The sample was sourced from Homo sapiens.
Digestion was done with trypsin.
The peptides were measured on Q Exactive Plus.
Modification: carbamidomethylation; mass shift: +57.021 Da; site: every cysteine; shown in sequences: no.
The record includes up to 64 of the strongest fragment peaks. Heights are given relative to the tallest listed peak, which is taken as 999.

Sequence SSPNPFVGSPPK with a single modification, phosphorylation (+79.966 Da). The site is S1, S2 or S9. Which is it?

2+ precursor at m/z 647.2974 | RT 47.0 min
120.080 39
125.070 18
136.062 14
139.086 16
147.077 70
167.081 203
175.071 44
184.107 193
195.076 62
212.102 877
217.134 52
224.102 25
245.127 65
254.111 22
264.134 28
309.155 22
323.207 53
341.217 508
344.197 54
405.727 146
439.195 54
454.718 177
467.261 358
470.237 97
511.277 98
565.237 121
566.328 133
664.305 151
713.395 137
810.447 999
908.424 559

For y8++ at 454.718, y6 at 664.305 and y8 at 908.424, S9 gives a match and placement on S2 gives none. Ion(s) y8++ at 454.718, y6 at 664.305 and y8 at 908.424: match for S9, no match for S1. The residue carrying it is S9: SSPNPFVGS(ph)PPK.

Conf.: 99%
Ions assigned: imm(F) (120.080) | a2 (147.077) | b2 (175.071) | int. PN-CO (184.107) | int. PN (212.102) | int. PF-CO (217.134) | int. PF (245.127) | b3-H2O (254.111) | int. PNP (309.155) | y3-H2O (323.207) | y3 (341.217) | int. PFV (344.197) | y8-H3PO4++ (405.727) | y8++ (454.718) | y5-H3PO4 (467.261) | y10-H3PO4++ (511.277) | y5 (565.237) | y6-H3PO4 (566.328) | y6 (664.305) | y7-H3PO4 (713.395) | y8-H3PO4 (810.447) | y8 (908.424)